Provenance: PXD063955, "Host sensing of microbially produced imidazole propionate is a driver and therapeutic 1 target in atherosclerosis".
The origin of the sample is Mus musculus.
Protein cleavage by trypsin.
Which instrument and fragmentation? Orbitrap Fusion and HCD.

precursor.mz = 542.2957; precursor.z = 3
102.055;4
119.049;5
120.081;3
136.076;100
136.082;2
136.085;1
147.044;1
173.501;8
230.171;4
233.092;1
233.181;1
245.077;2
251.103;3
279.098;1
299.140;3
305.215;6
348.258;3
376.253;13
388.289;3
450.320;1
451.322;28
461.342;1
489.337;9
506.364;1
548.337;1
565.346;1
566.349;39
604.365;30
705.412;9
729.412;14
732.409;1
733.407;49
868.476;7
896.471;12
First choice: (tmtpro)-ALDEYYDK(tmtpro)
P(correct): 0.99
Next best: none in contention
Molecular formula: C62[13C]14H115N11[15N]4O23
Precursor error: +0.7 ppm
Bond coverage: 7 of 7
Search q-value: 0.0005
Species: Mus musculus
Precursor neutral mass: 1623.865 Da
Annotated peaks:
  102.055 E immonium
  136.076 Y immonium
  245.077 int DE
  251.103 int YD-CO
  279.098 int YD
  305.215 intact tag
  348.258 a1
  376.253 b1
  451.322 y1
  461.342 a2
  489.337 b2
  548.337 y2-H2O
  566.349 y2
  604.365 b3
  705.412 a4
  729.412 y3
  733.407 b4
  868.476 a5
  896.471 b5